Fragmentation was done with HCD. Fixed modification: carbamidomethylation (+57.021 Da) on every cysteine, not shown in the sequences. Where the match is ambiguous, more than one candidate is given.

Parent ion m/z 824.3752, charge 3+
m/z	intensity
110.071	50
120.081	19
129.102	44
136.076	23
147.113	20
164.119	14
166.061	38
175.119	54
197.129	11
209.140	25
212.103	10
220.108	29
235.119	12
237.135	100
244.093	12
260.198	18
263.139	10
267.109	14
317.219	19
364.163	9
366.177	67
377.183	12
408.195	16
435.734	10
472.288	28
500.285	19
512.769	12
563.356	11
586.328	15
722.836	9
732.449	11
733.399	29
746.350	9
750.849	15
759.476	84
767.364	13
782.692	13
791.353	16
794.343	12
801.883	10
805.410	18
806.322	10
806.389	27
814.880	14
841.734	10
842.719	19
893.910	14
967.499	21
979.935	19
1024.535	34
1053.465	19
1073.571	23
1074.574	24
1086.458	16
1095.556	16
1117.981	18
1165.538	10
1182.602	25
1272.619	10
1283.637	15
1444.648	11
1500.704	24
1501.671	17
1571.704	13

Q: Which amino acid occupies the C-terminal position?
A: Arginine [R].

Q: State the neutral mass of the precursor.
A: Neutral mass: 2470.104 Da; formula: (m/z − 1.00728) × 3.

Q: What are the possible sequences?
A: VHEFGDNTAGCTSAGPHFNPLSR
How sure: 99%

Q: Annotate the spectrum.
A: 110.071 H immonium | 120.081 F immonium | 175.119 y1 | 209.140 a2 | 212.103 int(NP) | 235.119 int(PH) | 237.135 b2 | 267.109 int(HE) | 366.177 b3 | 435.734 y7++ | 472.288 y4 | 512.769 y9++ | 586.328 y5 | 733.399 y6 | 750.849 y14++ | 791.353 y22+++ | 893.910 y17++ | 967.499 y8 | 979.935 y19++ | 1024.535 y9 | 1053.465 y20++ | 1095.556 y10 | 1117.981 y21++ | 1182.602 y11 | 1283.637 y12 | 1500.704 y14